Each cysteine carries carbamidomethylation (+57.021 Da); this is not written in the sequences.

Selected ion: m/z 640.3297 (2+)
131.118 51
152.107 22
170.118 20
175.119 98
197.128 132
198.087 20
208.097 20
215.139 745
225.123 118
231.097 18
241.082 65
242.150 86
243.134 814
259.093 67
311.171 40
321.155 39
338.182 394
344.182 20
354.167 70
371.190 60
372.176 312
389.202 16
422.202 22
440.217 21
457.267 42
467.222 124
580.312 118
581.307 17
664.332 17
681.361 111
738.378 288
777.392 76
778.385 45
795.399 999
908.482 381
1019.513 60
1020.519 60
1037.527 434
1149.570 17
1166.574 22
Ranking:
1. LQ[Deamidated]ELGGTLEYR - 0.99
Mods: deamidation on Q2 | Elemental formula: C56H90N14O20 | Theoretical neutral mass: 1278.6456 Da | Precursor mass error: -0.6 ppm | Bonds covered: 10 of 10 | Protein: Thiamine-triphosphatase (THTPA, Q9BU02) | Position in protein: 22-32 | Species: Homo sapiens
Peak assignments:
175.119 y1
215.139 a2
225.123 b2-H2O
231.097 Q[Deamidated]E-CO internal
241.082 Q[Deamidated]E-H2O internal
243.134 b2
259.093 Q[Deamidated]E internal
321.155 y2-NH3
338.182 y2
344.182 a3
354.167 b3-H2O
372.176 b3
389.202 y7-H2O 2+
467.222 y3
580.312 y4
664.332 y5-NH3
681.361 y5
738.378 y6
777.392 y7-H2O
795.399 y7
908.482 y8
1019.513 y9-H2O
1020.519 y9-H2O isotope
1037.527 y9
1166.574 y10

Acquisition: This one is from Homo sapiens. Enzyme: trypsin. The method of fragmentation was HCD.